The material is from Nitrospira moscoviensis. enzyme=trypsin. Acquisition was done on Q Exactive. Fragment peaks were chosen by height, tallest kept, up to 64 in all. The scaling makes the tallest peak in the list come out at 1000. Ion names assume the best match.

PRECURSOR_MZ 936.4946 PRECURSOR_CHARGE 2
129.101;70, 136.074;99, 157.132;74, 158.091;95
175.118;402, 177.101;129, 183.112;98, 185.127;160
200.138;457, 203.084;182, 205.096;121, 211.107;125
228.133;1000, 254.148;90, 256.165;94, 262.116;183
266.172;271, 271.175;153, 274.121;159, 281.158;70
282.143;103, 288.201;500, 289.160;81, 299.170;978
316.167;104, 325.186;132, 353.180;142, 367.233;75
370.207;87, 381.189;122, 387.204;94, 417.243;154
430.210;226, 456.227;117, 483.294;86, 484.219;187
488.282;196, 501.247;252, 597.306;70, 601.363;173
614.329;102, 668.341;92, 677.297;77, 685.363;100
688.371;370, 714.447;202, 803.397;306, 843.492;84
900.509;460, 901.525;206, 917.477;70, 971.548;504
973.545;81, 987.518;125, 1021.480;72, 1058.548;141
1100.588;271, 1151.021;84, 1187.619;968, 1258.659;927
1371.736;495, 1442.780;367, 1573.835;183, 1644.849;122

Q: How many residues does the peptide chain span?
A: Length: 18 residues.

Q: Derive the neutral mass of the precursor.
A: That works out to 1870.975 Da: (m/z − 1.00728) × 2.

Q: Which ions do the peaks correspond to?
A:
mz,ion
175.12,y1 +R
288.20,y2 +L
417.24,y3 +E
488.28,y4 +A
601.36,y5 +L
714.45,y6 +L
843.49,y7 +E
900.51,y8 +G
971.55,y9 +A
1100.59,y10 +E
1187.62,y11 +S
1258.66,y12 +A
1371.74,y13 +L
1442.78,y14 +A
1644.85,y16 +AM
228.13,b2 +NL
299.17,b3 +A
430.21,b4 +M
501.25,b5 +A
614.33,b6 +L
685.36,b7 +A
158.09,y1-17
211.11,b2-17
281.16,b3-18
282.14,b3-17
484.22,b5-17
597.31,b6-17
668.34,b7-17
200.14,a2
271.18,a3
157.13,int(LA-28)
185.13,int(LA)
203.08,int(AM)
256.17,int(ALA)
274.12,int(AMA)
316.17,int(LAM)
387.20,int(LAMA)

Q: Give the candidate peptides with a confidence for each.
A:
#1 NLAMALASEAGELLAELR (almost certain)

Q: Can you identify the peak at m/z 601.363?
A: At m/z 601.363 the ion is y5, which denotes the last 5 residues (LAELR), charge 1+.

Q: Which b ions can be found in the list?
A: b2, b3, b4, b5, b6 and b7.